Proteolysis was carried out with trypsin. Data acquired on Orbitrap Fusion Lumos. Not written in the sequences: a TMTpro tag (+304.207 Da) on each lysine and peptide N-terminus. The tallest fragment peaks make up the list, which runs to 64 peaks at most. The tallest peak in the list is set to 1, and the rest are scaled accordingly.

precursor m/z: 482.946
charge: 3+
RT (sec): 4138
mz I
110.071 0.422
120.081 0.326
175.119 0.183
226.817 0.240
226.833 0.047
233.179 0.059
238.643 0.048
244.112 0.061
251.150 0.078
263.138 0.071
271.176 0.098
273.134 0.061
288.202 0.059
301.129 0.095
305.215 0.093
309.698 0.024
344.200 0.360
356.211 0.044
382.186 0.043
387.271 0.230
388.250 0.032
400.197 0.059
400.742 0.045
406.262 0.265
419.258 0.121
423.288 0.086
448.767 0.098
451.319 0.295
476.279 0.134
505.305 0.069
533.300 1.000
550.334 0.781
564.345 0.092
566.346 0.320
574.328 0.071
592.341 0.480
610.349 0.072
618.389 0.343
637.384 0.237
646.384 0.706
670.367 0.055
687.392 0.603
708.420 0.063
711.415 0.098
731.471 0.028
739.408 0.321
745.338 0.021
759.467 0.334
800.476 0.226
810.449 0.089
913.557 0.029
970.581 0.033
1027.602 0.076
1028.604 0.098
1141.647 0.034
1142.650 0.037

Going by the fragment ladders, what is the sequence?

Precursor: m/z 482.946; charge: 3+; neutral mass: 1445.816 Da.

The y ions, taken from the C-terminus, build up from water plus a proton (19.018):
y1 451.319: +432.301 = K(+304.21)
y2 566.346: +115.027 = D
y3 637.384: +71.038 = A
y4 708.420: +71.036 = A
Last y -> MH+ (whole peptide): 738.40 = a gap (residues unknown)

b series, reading in from the N-terminus, initial value a proton (1.007):
b1 406.262: +405.255 = T with the terminal +304.21
b2 592.341: +186.079 = W
b3 739.408: +147.067 = F
b4 810.449: +71.041 = A
From the last b ion to the whole peptide (MH+, less water): 618.36 = a gap that fits K(+304.21) + W (order open)

Matched peptide: TWFAADK. Calculated mass: 1445.816 Da.

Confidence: high
Marked peaks:
ion	m/z
immonium F	120.081
cleaved tag	305.215
b1	406.262
y1	451.319
a2	564.345
y2	566.346
b2-18	574.328
b2	592.341
y3	637.384
y4	708.420
a3	711.415
b3	739.408
b4	810.449
Likely also present: NGGILHYVLR (3+), giving y1 175.119, y2 288.202, y3 387.271, b2 476.279, b3 533.300, y4 550.334, b4 646.384, y5 687.392, b5 759.467, y6 800.476, y7 913.557, y8 970.581, y9 1027.602